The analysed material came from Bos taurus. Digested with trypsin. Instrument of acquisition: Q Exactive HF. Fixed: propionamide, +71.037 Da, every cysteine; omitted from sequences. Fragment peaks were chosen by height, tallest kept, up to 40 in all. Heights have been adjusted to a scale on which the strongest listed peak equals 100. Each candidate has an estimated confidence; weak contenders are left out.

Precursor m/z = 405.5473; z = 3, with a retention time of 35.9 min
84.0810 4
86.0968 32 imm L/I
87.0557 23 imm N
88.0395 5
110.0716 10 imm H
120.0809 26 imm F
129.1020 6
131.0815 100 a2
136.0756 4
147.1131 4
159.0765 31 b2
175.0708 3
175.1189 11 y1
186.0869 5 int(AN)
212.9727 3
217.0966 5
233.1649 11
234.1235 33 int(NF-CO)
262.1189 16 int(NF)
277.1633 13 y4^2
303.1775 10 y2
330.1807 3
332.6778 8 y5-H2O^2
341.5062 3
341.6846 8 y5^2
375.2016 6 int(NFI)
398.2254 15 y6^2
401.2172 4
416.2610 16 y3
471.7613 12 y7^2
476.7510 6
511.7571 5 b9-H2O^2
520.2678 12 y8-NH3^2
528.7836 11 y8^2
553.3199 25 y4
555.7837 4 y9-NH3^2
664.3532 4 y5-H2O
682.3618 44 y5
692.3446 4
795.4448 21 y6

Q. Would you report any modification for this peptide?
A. No reportable modification.

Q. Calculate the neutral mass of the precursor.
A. 1213.620 Da, where the mass equals 3 times (m/z − 1.00728).

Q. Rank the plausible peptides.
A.
* SANFIEHLQR: 0.99

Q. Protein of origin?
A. E3 ubiquitin-protein ligase RNF114 (RNF114, Q4U5R4), residues 190 to 199.

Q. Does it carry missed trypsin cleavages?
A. There are none.

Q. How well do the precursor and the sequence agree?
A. Referenced to the computed m/z of 405.5474, the error is -0.2 ppm.

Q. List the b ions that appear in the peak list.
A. b2.